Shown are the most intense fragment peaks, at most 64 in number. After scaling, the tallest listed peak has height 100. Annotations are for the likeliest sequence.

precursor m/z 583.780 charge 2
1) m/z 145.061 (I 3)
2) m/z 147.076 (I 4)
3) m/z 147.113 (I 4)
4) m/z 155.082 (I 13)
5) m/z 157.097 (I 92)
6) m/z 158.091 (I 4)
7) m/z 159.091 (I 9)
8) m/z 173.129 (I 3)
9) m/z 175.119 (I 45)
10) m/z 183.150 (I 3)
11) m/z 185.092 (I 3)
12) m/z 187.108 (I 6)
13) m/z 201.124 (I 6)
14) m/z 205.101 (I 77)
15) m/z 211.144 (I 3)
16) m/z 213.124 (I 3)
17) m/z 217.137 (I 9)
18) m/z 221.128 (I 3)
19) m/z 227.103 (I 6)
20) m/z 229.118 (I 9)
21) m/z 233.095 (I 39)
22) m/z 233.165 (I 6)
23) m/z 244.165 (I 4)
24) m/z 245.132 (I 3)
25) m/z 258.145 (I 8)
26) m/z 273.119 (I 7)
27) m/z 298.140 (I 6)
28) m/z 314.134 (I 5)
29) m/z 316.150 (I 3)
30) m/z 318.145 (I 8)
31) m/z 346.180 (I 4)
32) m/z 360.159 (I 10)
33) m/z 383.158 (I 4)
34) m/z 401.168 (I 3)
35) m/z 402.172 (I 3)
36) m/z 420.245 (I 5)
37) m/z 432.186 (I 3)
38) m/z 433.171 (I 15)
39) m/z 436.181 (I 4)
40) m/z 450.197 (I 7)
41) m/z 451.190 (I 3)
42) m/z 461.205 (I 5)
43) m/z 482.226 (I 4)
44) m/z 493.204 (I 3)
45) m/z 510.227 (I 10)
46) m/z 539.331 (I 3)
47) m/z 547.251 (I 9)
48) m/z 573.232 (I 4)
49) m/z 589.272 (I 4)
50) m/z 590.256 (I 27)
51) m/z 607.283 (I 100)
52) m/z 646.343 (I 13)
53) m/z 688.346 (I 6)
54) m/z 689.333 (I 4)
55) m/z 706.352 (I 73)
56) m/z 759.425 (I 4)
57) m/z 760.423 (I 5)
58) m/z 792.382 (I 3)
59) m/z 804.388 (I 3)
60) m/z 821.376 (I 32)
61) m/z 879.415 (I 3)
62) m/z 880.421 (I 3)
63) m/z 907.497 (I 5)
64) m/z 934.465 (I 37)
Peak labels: internal PG 155.082; y1-NH3 158.091; y1 175.119; internal LD-CO 201.124; a2 205.101; internal ML-CO 217.137; internal LD 229.118; b2 233.095; internal ML 245.132; y2-NH3 273.119; internal PGY 318.145; b3 346.180; internal MLD 360.159; internal PGYD 433.171; y3-NH3 436.181; b4 461.205; y4-NH3 493.204; y4 510.227; y5-H2O 589.272; y5-NH3 590.256; y5 607.283; y6-H2O 688.346; y6 706.352; y7 821.376; y8 934.465
Top candidate: TMLDVPGYDR
Confidence: 99%
Modified residues: none | Formula: C50H79N13O17S | Matched intensity: 68% | Bonds covered: 6 of 9 | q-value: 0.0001 | From protein: Valine--tRNA ligase, mitochondrial (MMYC01_200826, A0A175WFP5) | Location: 284-293 | Organism: Madurella mycetomatis | Observed mass: 1165.545 Da | Order taken from the database: T1-M2, G7-D9

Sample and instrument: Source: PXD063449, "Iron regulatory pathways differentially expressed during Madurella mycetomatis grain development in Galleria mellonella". Origin (species): Madurella mycetomatis. Madurella mycetomatis grain formation was studied in a Galleria mellonella larval infection model by transcriptomics. Recorded for this sample: strain: MM55; material: mycelia; treatment: iron limitation; time: 7 days; medium: iron-deplete yeast nitrogen base with glucose and glutamine, pH 6.5; extract: SDS lysate, FASP tryptic digest. Digestion enzyme: trypsin. Acquired on Q Exactive with HCD.